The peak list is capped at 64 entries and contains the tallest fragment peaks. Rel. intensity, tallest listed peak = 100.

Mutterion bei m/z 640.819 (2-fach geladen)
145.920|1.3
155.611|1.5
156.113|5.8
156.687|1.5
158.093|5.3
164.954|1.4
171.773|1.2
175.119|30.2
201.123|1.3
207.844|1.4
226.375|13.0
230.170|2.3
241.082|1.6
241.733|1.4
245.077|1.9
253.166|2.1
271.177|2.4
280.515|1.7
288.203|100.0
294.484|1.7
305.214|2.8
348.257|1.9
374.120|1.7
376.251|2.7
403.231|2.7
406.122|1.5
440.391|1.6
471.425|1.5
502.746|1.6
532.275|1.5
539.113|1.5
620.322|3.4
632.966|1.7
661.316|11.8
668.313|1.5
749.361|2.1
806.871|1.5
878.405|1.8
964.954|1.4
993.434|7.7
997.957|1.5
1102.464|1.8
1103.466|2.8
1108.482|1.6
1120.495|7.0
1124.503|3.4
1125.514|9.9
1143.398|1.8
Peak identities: 175.119 [y1] | 288.203 [y2] | 403.231 [y3] | 532.275 [y4] | 661.316 [y5] | 376.251 [b1] | 620.322 [b3] | 749.361 [b4] | 878.405 [b5] | 993.434 [b6] | 158.093 [y1-NH3] | 271.177 [y2-NH3] | 348.257 [a1] | 245.077 [int(ED)] | 374.120 [int(EDE)] | 305.214 [cleaved tag]
Rank 1: (+304.21)-AEDEEDIR
Assignment confidence: high
Molecular formula: C46[13C]7H86N12[15N]2O22
Share of listed intensity explained: 69%
Cleavages seen: 6 of 7
Measured neutral mass: 1279.623 Da

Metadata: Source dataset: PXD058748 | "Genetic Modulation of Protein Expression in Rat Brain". Sample from Rattus norvegicus. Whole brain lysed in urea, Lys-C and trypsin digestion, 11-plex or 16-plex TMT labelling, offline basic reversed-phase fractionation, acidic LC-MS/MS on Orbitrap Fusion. Experimental condition: material: whole brain. The sample was digested using trypsin. Recorded with HCD fragmentation (instrument: Orbitrap Fusion).